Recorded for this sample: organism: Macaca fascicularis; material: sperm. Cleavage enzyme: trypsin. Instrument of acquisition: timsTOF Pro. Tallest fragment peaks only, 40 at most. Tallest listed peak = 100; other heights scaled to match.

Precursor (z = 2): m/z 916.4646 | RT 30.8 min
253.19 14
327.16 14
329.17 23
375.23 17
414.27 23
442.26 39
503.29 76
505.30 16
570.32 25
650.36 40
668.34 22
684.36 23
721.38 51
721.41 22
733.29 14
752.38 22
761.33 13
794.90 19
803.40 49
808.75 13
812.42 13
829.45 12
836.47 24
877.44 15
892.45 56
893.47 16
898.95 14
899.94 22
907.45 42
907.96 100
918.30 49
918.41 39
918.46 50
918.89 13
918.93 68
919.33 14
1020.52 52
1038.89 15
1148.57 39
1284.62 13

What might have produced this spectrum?
LNTLQNQQGNAFQSLR
Assignment confidence: confident

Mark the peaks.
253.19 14 ?
327.16 14 ?
329.17 23 b3
375.23 17 y3
414.27 23 ?
442.26 39 b4
503.29 76 y4
505.30 16 ?
570.32 25 b5
650.36 40 y5
668.34 22 ?
684.36 23 b6
721.38 51 y6
721.41 22 ?
733.29 14 ?
752.38 22 y13 2+
761.33 13 ?
794.90 19 ?
803.40 49 ?
808.75 13 ?
812.42 13 b7
829.45 12 ?
836.47 24 ?
877.44 15 ?
892.45 56 y8
893.47 16 ?
898.95 14 ?
899.94 22 ?
907.45 42 parent-H2O 2+
907.96 100 parent-NH3 2+
918.30 49 ?
918.41 39 ?
918.46 50 ?
918.89 13 ?
918.93 68 ?
919.33 14 ?
1020.52 52 y9
1038.89 15 ?
1148.57 39 y10
1284.62 13 ?

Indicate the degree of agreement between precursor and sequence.
The calculated value is m/z 916.4741, and the resulting error is -10.4 ppm.

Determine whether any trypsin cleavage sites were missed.
Zero.